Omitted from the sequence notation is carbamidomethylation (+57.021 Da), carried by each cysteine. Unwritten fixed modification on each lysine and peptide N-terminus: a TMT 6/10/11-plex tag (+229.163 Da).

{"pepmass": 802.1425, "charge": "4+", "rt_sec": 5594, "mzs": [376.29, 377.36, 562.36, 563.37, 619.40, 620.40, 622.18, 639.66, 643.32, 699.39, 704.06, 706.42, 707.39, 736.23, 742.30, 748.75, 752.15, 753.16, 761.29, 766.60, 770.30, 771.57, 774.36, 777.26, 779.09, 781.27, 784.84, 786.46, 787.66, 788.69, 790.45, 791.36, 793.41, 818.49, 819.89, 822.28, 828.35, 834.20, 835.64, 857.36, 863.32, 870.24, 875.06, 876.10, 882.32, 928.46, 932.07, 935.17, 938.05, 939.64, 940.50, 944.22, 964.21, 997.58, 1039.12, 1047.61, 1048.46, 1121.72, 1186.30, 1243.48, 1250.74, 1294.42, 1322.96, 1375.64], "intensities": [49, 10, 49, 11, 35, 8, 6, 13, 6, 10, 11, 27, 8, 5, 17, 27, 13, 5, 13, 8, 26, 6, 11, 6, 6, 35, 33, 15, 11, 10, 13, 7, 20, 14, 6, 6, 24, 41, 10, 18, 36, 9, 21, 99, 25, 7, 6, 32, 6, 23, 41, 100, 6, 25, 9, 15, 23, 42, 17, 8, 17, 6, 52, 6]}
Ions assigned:
y1 +K: 376.29
y2 +W: 562.36
y3 +G: 619.40
y4 +S: 706.42
y5 +E: 835.64
b4: 643.32
b7^2 +YNK: 639.66
b8^2 +E: 704.06
b9^2 +D: 761.29
b13^2: 997.58
b14^2 +T: 1048.46
b15^2 +M(ox): 1121.72
b16^2 +E: 1186.30
b17^2 +E: 1250.74
b18^2 +S: 1294.42
b19^2 +G: 1322.96
b14-H2O^2: 1039.12
y1 13C: 377.36
y2 13C: 563.37
y3 13C: 620.40
y4 13C: 707.39
Suggested sequence: DIANYNKEDDIEDTM(ox)EESGWK - firm, 99%
Elemental formula: C129[13C]12H216N29[15N]3O50S
Theoretical neutral mass: 3204.5377 Da
Precursor error: +1.0 ppm
Backbone bonds with an ion: 12 of 20
Protein match: Transmembrane 9 superfamily member 4 (TM9SF4, Q92544)
Protein's organism: Homo sapiens
Neutral mass: 3204.541 Da
Stretches of unproven order: D1-N4, Y5-K7, D10-D13

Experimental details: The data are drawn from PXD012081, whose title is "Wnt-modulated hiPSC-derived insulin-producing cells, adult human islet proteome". Sample from Homo sapiens. Cells and islets lysed, FASP digestion, TMT 11-plex labelling, offline basic pH reversed-phase fractionation into 12 fractions; nanoLC (Accucore C18, 2.5 h gradient) on Orbitrap Fusion with multi-notch SPS-MS3 quantification. Sample details: run type: fraction series; material: hiPSC-derived pancreatic endocrine cells and adult pancreatic islets (mixed in TMT pool); extract: basic pH reversed-phase peptide fraction. The proteins had been digested by trypsin. Fragmentation: CID; instrument: Orbitrap Fusion. MS2 resolution: low (0.5 m/z tolerance).